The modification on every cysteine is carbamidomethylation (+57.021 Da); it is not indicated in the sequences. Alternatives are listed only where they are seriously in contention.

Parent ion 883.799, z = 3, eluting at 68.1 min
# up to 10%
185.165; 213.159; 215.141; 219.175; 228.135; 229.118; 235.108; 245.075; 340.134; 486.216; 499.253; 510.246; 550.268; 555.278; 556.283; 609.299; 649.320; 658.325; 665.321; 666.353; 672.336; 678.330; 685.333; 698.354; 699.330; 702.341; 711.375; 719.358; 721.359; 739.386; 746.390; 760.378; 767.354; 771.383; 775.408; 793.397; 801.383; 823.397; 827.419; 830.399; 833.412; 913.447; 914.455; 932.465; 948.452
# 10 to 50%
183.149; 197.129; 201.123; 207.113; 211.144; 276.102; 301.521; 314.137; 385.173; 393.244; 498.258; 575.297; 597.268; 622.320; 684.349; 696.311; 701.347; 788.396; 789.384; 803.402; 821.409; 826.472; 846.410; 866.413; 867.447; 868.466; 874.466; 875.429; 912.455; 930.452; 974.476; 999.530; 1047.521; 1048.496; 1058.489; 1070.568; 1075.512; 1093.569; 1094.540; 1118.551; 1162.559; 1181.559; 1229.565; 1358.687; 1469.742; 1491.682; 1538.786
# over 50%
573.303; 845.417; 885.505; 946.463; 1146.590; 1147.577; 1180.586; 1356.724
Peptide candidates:
* (+27.99)-VGEALVSHPEVPLISFTGSQPTAER (prob. 70%)
* something else (prob. 30%)
Neutral mass: 2648.375 Da
Assigned peaks: 1146.590 (b11) | 845.417 (y8) | 946.463 (y9) | 573.303 (y5) | 1356.724 (b13) | 385.173 (b4) | 788.396 (y7) | 498.258 (b5) | 1047.521 (b10) | 821.409 (b8) | 314.137 (b3) | 1162.559 (y11-H2O) | 701.347 (y6) | 1075.512 (y10-H2O) | 803.402 (b8-H2O) | 622.320 (b12++) | 684.349 (b7) | 556.283 (y5-NH3) | 666.353 (b7-H2O)

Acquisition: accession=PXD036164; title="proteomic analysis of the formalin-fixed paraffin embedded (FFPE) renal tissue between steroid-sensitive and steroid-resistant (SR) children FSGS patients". Material from Homo sapiens was analysed. Proteolytic enzyme: trypsin. Measured on Q Exactive HF (HCD).